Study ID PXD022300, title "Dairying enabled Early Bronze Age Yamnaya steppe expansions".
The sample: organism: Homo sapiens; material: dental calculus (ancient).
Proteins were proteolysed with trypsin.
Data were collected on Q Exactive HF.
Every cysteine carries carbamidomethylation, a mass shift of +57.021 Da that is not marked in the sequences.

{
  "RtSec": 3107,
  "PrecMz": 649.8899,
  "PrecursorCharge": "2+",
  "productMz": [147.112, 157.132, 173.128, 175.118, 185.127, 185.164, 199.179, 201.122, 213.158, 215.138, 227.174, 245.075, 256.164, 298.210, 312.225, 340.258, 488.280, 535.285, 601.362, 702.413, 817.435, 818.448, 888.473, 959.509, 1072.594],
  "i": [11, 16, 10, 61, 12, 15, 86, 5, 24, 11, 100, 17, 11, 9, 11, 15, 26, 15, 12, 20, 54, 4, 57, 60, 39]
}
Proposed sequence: ILLAAN(+0.98)TIGGGLGK (confidence 50%) / ILLAAN(+0.98)TIGGGIGK (confidence 50%)
The I/L forms fit the peaks equally well.
Peak annotations for the first candidate: 147.11 = y_1, 157.13 = internal LA-CO, 185.13 = internal LA, 199.18 = a_2, 215.14 = internal TI, 227.17 = b_2, 256.16 = internal LAA, 298.21 = internal LLA, 340.26 = b_3, 488.28 = y_6, 601.36 = y_7, 702.41 = y_8, 817.44 = y_9, 888.47 = y_10, 959.51 = y_11, 1072.59 = y_12